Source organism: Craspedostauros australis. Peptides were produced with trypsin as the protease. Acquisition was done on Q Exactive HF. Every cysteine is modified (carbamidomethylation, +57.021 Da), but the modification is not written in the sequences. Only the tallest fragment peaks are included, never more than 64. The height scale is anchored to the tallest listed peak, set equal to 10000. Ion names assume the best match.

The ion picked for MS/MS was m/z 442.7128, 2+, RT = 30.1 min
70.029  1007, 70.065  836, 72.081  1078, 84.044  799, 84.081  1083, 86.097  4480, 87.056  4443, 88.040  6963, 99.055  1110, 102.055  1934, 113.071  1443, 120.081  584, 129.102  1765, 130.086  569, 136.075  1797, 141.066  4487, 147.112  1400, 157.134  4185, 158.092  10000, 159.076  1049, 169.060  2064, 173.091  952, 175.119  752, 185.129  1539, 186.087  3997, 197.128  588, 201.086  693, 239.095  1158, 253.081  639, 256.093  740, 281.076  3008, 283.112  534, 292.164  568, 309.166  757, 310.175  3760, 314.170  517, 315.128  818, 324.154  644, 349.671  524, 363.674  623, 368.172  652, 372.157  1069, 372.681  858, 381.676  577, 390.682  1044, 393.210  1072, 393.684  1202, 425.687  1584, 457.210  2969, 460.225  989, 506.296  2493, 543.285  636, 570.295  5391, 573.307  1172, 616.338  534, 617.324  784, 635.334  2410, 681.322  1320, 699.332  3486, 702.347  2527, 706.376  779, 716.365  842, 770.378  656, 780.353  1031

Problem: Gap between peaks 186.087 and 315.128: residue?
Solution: Gap of 129.041 observed, consistent with residue mass 129.043 for glutamate (E).

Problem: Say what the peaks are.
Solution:
a2: 158.092
y4: 570.295
L/I immonium: 86.097
a1: 87.056
b2: 186.087
y2: 310.175
y5: 699.332
y3: 457.210
y4-CH4SO: 506.296
y5-CH4SO: 635.334
b2-NH3: 169.060
E immonium: 102.055
Y immonium: 136.075
y1-H2O: 129.102
y1: 147.112
y5-H2O: 681.322
K-NH3 immonium: 84.081
y3-CH4SO: 393.210
int. AE-CO: 173.091
b3: 315.128
E-H2O immonium: 84.044
y6-CH4SO: 706.376
int. AE: 201.086
y6: 770.378
y1-NH3: 130.086
y2-H2O: 292.164
int. AEL: 314.170

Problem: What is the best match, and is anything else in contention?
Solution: NAELM[+15.9949]YK - 0.99

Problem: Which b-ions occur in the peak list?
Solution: b2 and b3.

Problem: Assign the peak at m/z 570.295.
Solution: m/z 570.295, ion y4, the last 4 residues (LMYK), charge 1+.